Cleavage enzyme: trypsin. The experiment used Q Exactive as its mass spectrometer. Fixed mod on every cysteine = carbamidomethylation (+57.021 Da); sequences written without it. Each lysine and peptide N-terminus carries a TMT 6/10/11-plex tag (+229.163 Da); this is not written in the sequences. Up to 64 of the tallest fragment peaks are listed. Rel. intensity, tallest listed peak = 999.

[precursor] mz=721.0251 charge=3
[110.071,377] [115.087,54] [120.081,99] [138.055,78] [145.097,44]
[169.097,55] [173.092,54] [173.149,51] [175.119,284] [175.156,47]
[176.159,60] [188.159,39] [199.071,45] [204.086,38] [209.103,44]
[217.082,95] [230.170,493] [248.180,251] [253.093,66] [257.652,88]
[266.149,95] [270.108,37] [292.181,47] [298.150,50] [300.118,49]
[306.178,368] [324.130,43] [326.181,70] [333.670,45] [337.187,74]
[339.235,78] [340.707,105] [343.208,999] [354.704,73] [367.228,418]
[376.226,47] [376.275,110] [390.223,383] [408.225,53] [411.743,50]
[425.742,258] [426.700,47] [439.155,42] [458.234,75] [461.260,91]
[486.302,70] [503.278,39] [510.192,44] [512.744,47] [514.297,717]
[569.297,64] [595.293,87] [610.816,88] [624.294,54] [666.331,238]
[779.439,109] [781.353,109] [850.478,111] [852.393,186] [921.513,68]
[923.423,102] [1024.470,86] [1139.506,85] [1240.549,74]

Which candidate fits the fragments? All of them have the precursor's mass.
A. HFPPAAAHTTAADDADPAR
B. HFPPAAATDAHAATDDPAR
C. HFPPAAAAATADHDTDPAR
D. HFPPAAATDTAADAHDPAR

Result: D, HFPPAAATDTAADAHDPAR.

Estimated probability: 0.99
Fragment annotation: H immonium at 110.071, F immonium at 120.081, AT-CO internal at 145.097, PA internal at 169.097, AT internal at 173.092, y1 at 175.119, TD-H2O internal at 199.071, AH internal at 209.103, TD internal at 217.082, cleaved tag at 230.170, HD internal at 253.093, b2²⁺ at 257.652, PPA internal at 266.149, y5²⁺ at 298.150, b3²⁺ at 306.178, DAH internal at 324.130, y3-NH3 at 326.181, y6²⁺ at 333.670, PPAA internal at 337.187, a1 at 339.235, y3 at 343.208, b4²⁺ at 354.704, b1 at 367.228, b5²⁺ at 390.223, PPAAA internal at 408.225, b6²⁺ at 425.742, y8²⁺ at 426.700, DAHD internal at 439.155, y4 at 458.234, b7²⁺ at 461.260, a2 at 486.302, y10²⁺ at 512.744, b2 at 514.297, b9²⁺ at 569.297, y5 at 595.293, b10-H2O²⁺ at 610.816, y6 at 666.331, b5 at 779.439, y7 at 781.353, b6 at 850.478, y8 at 852.393, b7 at 921.513, y9 at 923.423, y10 at 1024.470, y11 at 1139.506, y12 at 1240.549